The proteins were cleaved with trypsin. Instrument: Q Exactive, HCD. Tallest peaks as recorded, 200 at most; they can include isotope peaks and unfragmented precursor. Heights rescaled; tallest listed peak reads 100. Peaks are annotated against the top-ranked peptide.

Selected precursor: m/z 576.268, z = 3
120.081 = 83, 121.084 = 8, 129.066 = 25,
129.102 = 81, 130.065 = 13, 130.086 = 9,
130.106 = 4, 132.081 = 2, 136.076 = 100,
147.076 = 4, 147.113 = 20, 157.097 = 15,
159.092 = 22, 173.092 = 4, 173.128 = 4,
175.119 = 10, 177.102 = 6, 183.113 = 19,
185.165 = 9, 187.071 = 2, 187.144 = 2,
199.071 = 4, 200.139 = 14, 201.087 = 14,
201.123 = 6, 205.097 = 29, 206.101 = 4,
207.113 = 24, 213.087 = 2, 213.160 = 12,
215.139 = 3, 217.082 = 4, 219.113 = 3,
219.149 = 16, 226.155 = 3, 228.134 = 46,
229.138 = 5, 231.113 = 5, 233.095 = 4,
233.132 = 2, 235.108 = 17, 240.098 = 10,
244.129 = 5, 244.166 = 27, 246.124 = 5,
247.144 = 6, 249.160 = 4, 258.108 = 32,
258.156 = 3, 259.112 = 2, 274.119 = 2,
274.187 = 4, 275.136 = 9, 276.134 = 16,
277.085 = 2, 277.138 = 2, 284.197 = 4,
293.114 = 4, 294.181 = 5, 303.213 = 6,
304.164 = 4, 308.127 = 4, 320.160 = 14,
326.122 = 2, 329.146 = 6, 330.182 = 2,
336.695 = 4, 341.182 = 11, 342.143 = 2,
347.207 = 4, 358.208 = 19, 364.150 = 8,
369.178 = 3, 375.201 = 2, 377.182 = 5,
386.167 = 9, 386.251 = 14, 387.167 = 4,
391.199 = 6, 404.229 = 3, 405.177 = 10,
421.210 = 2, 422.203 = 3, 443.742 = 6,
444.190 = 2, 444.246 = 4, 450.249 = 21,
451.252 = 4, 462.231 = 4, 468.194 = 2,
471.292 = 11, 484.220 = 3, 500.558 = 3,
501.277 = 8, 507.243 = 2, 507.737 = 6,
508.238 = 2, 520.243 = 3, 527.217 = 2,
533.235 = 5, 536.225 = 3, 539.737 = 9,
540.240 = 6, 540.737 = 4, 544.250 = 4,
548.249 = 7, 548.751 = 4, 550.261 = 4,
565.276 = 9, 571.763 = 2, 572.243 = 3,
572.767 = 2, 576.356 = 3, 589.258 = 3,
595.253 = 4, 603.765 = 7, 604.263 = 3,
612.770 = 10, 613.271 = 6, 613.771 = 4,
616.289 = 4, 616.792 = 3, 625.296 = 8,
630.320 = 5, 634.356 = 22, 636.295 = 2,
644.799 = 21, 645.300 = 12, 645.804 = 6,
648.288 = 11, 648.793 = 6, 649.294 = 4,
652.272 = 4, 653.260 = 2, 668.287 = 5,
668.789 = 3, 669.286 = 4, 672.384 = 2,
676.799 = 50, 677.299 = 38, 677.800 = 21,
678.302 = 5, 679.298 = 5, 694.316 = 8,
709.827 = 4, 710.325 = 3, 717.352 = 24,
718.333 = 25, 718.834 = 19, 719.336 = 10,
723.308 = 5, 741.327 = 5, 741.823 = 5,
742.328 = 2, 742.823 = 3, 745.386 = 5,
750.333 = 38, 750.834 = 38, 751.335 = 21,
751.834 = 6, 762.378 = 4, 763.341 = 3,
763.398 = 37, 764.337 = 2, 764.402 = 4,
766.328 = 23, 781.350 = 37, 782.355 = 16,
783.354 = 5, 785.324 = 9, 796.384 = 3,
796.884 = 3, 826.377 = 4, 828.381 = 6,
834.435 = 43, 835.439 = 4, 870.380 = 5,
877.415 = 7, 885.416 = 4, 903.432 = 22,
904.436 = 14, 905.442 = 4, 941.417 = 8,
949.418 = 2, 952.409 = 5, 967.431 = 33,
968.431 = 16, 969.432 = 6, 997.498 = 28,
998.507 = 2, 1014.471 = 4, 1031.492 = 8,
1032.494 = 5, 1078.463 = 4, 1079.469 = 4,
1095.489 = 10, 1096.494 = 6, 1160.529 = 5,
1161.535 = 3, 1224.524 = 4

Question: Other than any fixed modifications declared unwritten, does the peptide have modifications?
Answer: Yes, it bears deamidation on N12 and oxidation on M13.

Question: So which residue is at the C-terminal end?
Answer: Lysine, K.

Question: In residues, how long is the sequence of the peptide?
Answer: It contains 15 residues.

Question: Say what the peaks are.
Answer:
  120.081 Imm-F
  129.102 y1-H2O
  676.799 y11++
  228.134 b3
  750.834 y12++ isotope
  750.333 y12++
  677.299 y11++ isotope
  781.350 y6
  967.431 y7
  258.108 int. GAE
  718.333 y12-CH4SO++
  129.066 b2
  717.352 y6-CH4SO
  903.432 y7-CH4SO
  159.092 Imm-W
  450.249 y3
  751.335 y12++ 2nd isotope
  677.800 y11++ 2nd isotope
  644.799 y11-CH4SO++
  147.113 y1
  718.834 y12-CH4SO++ isotope
  782.355 y6 isotope
  968.431 y7 isotope
  276.134 int. FGA
  386.251 y3-CH4SO
  200.139 a3
  904.436 y7-CH4SO isotope
  645.300 y11-CH4SO++ isotope
  648.288 y10++
  719.336 y12-CH4SO++ 2nd isotope
  405.177 int. FGAE
  612.770 y9++
  1095.489 y8
  240.098 int. GAE-H2O
  130.086 y1-NH3
  565.276 y4
  539.737 y8-NH3++
  386.167 int. GAEQ
  1031.492 y8-CH4SO
  694.316 y5
  501.277 y4-CH4SO
  121.084 Imm-F isotope
  603.765 y9-H2O++
  548.249 y8++
  540.240 y8-NH3++ isotope
  613.271 y9++ isotope
  751.834 y12++ 3rd isotope
  303.213 y2
  969.432 y7 2nd isotope
  648.793 y10++ isotope
  828.381 y14++
  329.146 int. AEQ
  645.804 y11-CH4SO++ 2nd isotope
  1096.494 y8 isotope
  678.302 y11++ 3rd isotope
  1032.494 y8-CH4SO isotope
  668.287 y11-NH3++
  229.138 b3 isotope
  741.823 y12-NH3++
  630.320 y5-CH4SO
  783.354 y6 2nd isotope
  741.327 y12-H2O++
  1160.529 y9-CH4SO
  613.771 y9++ 2nd isotope
  387.167 int. GAEQ isotope
  451.252 y3 isotope
  548.751 y8++ isotope
  649.294 y10++ 2nd isotope
  347.207 a4
  669.286 y11-NH3++ 2nd isotope
  1078.463 y8-NH3
  1224.524 y9
  616.289 y10-CH4SO++
  130.106 y1-H2O isotope
  905.442 y7-CH4SO 2nd isotope
  1079.469 y8-NH3 isotope
  540.737 y8-NH3++ 2nd isotope
  304.164 int. GVF
  616.792 y10-CH4SO++ isotope
  668.789 y11-NH3++ isotope
  1161.535 y9-CH4SO isotope
  484.220 y7++
  500.558 y12+++
  796.384 y14-CH4SO++
  742.823 y12-NH3++ 2nd isotope
  604.263 y9-H2O++ isotope
  796.884 y14-CH4SO++ isotope
  763.341 y6-H2O
  444.190 int. EQW
  277.138 int. FGA isotope
  259.112 int. GAE isotope
  949.418 y7-H2O
  742.328 y12-NH3++ isotope
  375.201 b4

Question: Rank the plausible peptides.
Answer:
1. AGVFGAEQWSEN[Deamidated]M[Oxidation]RK (confidence 0.99)